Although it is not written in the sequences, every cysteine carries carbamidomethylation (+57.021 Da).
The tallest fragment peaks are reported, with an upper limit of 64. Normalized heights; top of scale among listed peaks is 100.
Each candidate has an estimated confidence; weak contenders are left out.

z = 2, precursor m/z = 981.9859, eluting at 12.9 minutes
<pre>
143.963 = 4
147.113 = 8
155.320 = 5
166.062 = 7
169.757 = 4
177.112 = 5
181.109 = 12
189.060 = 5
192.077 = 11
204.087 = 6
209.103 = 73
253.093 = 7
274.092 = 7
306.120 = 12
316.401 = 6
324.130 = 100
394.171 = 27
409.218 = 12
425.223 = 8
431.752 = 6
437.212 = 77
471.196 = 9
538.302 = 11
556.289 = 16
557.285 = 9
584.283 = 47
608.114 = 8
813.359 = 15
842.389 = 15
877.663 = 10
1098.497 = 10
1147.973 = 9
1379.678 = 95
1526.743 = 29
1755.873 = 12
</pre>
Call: AHDLFPALWVCDLFMK
Confidence: confident
Modifications: only the fixed ones | Calculated monoisotopic mass: 1961.9532 Da | Error: +2.1 ppm | Intensity explained: 76% | Bonds covered: 9 of 15 | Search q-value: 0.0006 | Protein match: Ribonucleoside-diphosphate reductase subunit alpha (nrdA, Q9ZLF9) | Position in protein: 321-336 | Observed mass: 1961.957 Da | Order not shown by the fragments: A1-H2, P6-L8, W9-V10, C11-D12, F14-M15
Matched peaks:
y1 147.11
a2 181.11
b2 209.10
int HD 253.09
b3-H2O 306.12
b3 324.13
a4 409.22
y3 425.22
b4 437.21
y4 538.30
a5 556.29
b5 584.28
y6 813.36
y8 1098.50
y11 1379.68
y12 1526.74

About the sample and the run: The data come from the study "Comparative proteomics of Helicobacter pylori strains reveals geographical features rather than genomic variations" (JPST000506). Proteolysis: trypsin.